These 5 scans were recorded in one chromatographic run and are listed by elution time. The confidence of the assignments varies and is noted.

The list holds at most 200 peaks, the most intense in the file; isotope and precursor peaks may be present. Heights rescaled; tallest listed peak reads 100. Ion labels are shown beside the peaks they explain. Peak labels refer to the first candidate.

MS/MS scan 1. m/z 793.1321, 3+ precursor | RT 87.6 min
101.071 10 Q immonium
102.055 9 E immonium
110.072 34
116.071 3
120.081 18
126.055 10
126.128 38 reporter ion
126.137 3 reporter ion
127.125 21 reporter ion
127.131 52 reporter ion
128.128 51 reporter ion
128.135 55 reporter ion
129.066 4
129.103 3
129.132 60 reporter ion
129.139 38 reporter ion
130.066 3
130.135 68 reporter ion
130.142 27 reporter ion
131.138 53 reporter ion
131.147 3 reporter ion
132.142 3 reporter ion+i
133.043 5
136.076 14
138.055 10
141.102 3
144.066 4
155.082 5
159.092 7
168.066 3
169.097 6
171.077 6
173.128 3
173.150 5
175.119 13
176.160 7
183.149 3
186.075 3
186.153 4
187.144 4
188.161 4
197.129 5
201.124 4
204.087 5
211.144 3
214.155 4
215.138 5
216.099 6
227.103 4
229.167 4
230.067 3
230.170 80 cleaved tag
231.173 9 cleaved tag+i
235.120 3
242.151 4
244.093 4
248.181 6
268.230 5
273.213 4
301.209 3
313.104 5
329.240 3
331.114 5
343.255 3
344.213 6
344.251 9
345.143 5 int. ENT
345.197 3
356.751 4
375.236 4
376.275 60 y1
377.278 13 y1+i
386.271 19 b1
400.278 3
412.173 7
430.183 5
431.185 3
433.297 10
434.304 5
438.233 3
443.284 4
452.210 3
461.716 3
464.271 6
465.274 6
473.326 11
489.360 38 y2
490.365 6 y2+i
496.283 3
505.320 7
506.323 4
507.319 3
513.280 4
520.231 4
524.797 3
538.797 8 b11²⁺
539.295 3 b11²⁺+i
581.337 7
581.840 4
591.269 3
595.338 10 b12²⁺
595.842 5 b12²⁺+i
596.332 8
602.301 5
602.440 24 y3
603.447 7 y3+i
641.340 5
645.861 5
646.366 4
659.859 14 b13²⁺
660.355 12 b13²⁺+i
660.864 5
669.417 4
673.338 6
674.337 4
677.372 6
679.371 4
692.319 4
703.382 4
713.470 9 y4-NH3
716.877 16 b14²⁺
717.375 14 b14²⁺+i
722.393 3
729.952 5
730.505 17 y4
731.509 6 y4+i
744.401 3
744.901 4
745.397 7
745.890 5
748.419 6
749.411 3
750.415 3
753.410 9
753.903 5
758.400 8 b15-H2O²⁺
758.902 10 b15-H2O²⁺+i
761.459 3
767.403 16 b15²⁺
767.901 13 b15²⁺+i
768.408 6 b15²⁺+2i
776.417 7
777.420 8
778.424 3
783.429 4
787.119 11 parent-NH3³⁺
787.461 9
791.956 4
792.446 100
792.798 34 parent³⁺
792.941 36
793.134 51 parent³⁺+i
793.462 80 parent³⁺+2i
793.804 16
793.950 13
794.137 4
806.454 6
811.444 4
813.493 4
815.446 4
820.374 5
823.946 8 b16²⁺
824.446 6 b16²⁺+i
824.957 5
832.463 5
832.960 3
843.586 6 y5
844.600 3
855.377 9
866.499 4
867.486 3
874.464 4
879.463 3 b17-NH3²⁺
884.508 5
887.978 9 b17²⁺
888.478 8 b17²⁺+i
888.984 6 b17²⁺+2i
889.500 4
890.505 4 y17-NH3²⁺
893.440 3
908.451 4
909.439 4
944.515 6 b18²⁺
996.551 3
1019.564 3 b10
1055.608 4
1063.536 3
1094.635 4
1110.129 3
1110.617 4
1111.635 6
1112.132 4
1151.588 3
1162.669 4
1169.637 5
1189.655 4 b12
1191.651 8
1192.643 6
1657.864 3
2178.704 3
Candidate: [TMT6plex]-RPPGGPGGGGGLENTLQLIK[TMT6plex] at M+1
P(correct): 0.99
PTMs: a TMT 6/10/11-plex tag on the N-terminus and a TMT 6/10/11-plex tag on K20; Formula: C99[13C]8H180N28[15N]2O30; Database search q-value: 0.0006; Protein: Olfactomedin like 3 (OLFML3, A0A8C0PP62); Species: Canis lupus; Order taken from the database: P2-G10

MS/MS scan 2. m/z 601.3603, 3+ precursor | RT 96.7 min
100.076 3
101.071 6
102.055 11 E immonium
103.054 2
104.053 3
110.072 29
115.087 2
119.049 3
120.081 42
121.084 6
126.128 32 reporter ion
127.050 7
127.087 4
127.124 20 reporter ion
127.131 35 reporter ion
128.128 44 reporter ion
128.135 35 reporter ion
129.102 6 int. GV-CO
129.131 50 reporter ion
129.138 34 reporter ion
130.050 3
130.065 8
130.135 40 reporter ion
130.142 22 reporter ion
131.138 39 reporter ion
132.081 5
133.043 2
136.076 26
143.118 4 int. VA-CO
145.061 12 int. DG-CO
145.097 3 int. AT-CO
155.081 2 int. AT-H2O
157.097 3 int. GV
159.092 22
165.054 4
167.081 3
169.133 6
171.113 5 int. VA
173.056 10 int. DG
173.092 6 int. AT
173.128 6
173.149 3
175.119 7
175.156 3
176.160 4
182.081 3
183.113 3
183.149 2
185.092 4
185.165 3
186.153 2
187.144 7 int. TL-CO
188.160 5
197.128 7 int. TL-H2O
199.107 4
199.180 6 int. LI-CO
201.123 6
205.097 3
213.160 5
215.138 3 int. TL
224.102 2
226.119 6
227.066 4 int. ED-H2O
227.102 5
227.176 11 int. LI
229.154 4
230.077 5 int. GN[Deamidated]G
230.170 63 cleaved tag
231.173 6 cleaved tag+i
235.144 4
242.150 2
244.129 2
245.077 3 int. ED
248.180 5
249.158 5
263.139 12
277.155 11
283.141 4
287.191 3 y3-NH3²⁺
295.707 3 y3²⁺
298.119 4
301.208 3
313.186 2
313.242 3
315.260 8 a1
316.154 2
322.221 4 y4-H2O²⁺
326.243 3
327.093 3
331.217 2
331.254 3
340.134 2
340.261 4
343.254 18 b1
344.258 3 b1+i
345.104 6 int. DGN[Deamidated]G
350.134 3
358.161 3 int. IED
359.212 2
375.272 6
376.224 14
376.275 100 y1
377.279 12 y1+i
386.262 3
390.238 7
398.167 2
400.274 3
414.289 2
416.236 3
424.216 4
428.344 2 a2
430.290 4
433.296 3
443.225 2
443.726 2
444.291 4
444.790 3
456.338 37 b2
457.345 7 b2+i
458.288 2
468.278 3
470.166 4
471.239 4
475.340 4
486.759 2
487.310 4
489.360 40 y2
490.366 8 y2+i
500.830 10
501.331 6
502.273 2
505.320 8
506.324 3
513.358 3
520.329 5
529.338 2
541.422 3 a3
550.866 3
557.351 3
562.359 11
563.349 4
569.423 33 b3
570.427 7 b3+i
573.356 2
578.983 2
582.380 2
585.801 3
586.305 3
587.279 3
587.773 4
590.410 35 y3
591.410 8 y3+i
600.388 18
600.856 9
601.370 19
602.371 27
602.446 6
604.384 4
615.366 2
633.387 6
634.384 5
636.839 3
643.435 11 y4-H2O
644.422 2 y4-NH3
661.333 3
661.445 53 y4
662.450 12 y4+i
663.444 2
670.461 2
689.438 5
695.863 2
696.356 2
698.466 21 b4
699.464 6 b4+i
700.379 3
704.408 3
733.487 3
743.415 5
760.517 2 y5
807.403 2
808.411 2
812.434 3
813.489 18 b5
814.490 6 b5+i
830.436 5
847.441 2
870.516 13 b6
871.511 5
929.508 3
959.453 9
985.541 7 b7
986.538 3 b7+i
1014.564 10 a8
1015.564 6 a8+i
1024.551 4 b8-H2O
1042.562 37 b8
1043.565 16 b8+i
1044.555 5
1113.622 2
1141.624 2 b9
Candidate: [TMT6plex]-ILIEDGN[Deamidated]GVATLK[TMT6plex]
P(correct): 0.90
PTMs: a TMT 6/10/11-plex tag on the N-terminus, deamidation on N7 and a TMT 6/10/11-plex tag on K13; Formula: C75[13C]8H142N16[15N]2O25; Protein: Complement C3 (C3, A0A8C0NYP3); Species: Canis lupus; Order taken from the database: none

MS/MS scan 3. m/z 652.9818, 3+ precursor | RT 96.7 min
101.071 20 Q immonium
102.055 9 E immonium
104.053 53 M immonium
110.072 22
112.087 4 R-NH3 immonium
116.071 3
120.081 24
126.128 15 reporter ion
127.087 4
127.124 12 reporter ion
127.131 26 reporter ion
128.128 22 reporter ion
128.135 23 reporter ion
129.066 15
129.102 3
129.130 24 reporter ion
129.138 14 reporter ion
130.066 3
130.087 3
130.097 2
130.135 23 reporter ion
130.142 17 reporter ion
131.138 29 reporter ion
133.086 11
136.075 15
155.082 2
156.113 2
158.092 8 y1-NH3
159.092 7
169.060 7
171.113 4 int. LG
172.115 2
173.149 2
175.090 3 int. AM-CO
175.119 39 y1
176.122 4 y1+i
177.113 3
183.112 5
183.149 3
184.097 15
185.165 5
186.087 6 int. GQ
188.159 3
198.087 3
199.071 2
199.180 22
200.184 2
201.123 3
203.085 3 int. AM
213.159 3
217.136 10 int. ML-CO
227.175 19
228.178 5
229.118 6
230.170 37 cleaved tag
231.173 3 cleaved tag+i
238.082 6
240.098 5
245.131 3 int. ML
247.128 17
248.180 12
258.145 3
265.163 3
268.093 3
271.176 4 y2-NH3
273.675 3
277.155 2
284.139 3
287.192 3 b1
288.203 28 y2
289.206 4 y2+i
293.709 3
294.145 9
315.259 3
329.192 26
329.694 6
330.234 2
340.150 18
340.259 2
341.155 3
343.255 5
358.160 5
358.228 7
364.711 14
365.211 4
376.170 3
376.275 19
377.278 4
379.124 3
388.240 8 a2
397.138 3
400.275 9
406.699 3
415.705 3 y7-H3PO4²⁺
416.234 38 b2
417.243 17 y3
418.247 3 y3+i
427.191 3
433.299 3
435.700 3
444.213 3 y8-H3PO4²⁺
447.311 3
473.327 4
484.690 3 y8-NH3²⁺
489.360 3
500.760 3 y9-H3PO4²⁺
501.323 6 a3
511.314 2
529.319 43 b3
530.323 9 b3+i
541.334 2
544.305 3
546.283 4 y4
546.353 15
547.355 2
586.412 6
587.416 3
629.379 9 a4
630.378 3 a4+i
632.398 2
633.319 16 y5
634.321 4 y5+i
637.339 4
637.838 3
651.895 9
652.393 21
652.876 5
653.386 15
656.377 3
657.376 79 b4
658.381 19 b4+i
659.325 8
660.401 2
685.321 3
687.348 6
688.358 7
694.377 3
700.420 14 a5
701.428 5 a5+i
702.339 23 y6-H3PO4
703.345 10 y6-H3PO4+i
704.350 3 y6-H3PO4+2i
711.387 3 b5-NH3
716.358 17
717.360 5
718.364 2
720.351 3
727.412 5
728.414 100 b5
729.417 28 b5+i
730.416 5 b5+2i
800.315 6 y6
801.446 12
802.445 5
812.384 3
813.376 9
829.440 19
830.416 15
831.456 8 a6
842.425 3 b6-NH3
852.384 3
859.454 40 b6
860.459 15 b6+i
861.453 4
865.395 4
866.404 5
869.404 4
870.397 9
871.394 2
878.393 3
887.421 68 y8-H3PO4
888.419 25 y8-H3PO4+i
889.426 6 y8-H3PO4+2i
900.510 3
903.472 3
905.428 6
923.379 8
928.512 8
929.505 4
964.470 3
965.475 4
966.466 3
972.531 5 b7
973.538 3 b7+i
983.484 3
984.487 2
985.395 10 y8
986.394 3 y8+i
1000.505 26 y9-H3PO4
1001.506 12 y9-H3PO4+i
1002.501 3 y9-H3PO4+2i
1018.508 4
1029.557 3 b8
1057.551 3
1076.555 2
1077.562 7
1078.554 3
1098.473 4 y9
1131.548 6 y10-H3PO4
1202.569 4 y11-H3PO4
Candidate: [TMT6plex]-GELQAMLGQS[Phospho]SEELR
P(correct): 0.98
PTMs: a TMT 6/10/11-plex tag on the N-terminus and phosphorylation on S10; Formula: C75[13C]4H135N21[15N]O31PS; Order taken from the database: none

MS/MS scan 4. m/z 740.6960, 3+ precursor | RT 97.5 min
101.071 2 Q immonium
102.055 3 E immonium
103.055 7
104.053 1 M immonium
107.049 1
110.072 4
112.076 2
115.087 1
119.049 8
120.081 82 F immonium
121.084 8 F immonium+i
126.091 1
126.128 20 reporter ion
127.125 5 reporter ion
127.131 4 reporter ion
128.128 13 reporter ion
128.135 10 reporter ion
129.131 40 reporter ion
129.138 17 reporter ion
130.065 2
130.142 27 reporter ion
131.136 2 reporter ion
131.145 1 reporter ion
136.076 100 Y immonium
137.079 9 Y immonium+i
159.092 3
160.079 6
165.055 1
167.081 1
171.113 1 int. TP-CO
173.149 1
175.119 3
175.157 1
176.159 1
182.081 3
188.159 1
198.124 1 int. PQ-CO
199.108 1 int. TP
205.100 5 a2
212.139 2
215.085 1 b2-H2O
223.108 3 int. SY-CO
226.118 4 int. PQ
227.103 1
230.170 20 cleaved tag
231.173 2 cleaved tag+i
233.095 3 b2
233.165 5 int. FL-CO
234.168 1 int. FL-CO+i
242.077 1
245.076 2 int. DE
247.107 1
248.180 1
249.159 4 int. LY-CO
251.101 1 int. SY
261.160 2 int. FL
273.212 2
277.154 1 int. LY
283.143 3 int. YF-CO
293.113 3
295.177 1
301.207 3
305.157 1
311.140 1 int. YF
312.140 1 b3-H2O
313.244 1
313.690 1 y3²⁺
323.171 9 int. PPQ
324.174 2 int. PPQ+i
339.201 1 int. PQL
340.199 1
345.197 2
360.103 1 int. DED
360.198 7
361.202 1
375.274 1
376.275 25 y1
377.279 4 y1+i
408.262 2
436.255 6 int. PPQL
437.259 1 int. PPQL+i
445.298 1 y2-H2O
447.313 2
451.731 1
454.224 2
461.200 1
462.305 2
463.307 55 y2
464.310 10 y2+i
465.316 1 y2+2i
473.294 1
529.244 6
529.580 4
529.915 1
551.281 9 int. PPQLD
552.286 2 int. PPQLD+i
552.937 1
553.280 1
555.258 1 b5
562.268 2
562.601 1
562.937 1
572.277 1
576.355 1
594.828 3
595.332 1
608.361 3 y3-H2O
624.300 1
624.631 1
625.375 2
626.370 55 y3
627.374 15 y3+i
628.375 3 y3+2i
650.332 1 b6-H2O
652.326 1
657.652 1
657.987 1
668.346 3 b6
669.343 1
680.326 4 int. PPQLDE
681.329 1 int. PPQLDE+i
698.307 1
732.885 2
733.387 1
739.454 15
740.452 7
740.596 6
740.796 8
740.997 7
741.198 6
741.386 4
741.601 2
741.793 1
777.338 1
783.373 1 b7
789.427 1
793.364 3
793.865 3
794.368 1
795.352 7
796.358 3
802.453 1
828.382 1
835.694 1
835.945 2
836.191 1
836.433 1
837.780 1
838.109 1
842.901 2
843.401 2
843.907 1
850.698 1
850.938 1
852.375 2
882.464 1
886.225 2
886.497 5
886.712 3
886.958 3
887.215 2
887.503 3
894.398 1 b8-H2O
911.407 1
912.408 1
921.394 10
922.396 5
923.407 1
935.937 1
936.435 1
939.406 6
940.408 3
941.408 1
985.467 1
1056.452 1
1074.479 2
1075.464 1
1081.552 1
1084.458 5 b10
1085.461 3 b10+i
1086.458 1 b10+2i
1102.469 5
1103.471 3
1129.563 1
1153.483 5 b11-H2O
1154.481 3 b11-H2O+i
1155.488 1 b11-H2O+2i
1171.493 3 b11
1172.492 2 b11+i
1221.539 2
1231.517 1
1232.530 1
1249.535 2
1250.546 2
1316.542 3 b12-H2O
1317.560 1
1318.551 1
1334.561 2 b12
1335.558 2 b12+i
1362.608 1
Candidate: MTPPQLDEDGSYFLYSK[TMT6plex]
P(correct): 0.99
PTMs: a TMT 6/10/11-plex tag on K17; Formula: C98[13C]4H151N20[15N]O32S; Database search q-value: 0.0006; Order taken from the database: M1-T2, P3-Q5, E8-G10, F13-L14

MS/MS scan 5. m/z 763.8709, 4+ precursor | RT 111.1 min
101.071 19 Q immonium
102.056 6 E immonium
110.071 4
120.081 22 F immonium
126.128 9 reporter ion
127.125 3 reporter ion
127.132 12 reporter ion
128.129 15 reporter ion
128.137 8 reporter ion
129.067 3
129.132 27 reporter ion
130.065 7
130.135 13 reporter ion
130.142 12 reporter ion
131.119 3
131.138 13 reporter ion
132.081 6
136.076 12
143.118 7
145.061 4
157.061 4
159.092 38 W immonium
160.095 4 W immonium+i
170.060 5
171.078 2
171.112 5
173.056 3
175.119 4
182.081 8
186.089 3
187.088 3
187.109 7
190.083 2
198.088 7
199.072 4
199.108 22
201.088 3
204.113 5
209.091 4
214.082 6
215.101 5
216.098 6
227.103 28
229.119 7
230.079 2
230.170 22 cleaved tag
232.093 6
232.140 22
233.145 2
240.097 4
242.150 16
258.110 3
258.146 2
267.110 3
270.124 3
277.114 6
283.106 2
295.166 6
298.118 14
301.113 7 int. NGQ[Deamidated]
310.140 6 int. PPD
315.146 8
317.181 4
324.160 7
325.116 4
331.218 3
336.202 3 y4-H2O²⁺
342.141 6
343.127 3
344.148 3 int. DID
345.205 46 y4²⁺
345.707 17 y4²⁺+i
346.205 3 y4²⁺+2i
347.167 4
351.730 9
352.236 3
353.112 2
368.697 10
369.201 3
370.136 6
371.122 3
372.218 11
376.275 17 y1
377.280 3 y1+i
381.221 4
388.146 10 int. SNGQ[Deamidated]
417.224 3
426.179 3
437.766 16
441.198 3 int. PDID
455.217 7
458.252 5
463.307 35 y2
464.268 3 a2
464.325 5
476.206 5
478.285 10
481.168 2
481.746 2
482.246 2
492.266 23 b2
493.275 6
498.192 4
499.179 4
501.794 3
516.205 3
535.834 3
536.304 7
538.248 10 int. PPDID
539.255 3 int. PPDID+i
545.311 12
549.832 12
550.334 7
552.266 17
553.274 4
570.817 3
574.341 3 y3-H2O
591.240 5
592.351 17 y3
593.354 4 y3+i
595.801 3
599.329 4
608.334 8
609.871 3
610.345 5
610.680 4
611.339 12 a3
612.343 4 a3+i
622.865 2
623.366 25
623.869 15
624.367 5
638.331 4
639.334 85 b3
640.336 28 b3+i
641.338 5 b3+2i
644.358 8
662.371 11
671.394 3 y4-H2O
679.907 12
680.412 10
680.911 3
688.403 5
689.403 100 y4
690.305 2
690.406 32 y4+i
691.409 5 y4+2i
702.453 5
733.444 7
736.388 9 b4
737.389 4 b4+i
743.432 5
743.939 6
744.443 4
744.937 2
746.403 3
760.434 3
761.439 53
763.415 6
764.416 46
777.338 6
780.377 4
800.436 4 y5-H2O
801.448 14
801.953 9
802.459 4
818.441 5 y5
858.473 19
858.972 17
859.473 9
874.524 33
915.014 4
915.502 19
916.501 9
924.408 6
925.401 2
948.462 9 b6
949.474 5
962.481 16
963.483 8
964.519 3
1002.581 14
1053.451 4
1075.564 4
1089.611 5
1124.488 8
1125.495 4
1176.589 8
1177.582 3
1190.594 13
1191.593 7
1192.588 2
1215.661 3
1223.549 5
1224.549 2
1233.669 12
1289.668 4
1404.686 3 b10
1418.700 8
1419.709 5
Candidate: [TMT6plex]-DFFPPDIDVEWQSNGQ[Deamidated]QEPESK[TMT6plex] at M+1
P(correct): 0.35
Other contenders: [TMT6plex]-DFFPPDIDVEWQ[Deamidated]SNGQQEPESK[TMT6plex] at M+1 0.30; [TMT6plex]-DFFPPDIDVEWQSN[Deamidated]GQ[Deamidated]QEPESK[TMT6plex] 0.05; [TMT6plex]-DFFPPDIDVEWQ[Deamidated]SN[Deamidated]GQQEPESK[TMT6plex] 0.05

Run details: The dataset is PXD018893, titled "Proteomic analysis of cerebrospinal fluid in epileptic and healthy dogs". The specimen is from Canis lupus familiaris. The sample: material: cerebrospinal fluid. Proteolysis was carried out with trypsin. Instrument of acquisition: Q Exactive Plus.